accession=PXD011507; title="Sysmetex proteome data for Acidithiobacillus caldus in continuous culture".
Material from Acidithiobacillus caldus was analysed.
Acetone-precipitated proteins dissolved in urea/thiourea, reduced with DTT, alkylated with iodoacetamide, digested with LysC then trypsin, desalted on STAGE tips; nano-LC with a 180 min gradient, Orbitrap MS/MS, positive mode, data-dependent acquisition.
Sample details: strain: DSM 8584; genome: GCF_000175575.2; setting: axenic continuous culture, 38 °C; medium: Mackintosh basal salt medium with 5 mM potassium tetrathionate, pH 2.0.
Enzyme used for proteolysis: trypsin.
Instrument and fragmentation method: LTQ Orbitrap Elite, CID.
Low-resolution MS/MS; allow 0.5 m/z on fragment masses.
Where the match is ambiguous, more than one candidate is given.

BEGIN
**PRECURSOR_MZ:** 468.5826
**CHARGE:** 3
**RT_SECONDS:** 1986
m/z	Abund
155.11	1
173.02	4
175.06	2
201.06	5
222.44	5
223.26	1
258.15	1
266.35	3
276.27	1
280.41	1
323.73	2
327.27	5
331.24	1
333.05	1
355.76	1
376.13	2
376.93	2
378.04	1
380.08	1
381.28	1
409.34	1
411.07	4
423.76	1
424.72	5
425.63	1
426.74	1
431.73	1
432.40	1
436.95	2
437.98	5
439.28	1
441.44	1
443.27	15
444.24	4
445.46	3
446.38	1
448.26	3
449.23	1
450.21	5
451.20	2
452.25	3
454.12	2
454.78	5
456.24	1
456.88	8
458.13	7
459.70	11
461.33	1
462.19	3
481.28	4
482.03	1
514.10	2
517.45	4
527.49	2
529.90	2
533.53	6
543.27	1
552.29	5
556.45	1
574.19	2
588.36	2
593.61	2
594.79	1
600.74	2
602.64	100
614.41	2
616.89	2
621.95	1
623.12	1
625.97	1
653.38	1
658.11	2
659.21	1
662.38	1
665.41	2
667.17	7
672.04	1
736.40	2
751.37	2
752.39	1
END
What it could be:
* AEGIHEGGPLPAGAK - 99%
PTMs: none | Molecular formula: C61H98N18O20 | Calculated monoisotopic mass: 1402.7205 Da | Explained intensity: 49% | Bonds covered: 5 of 14 | From protein: Phospholipid-binding protein (BAE27_00820, A0A1E7YT17) | Precursor neutral mass: 1402.726 Da | Order taken from the database: A1-E2, G3-I4, H5-G8, P11-K15
Matched peaks:
443.27 → y5
327.27 → y7²⁺
517.45 → y11²⁺
602.64 → y13²⁺
201.06 → b2
751.37 → b8
424.72 → b9²⁺
481.28 → b10²⁺
173.02 → a2
444.24 → y5+i
752.39 → b8+i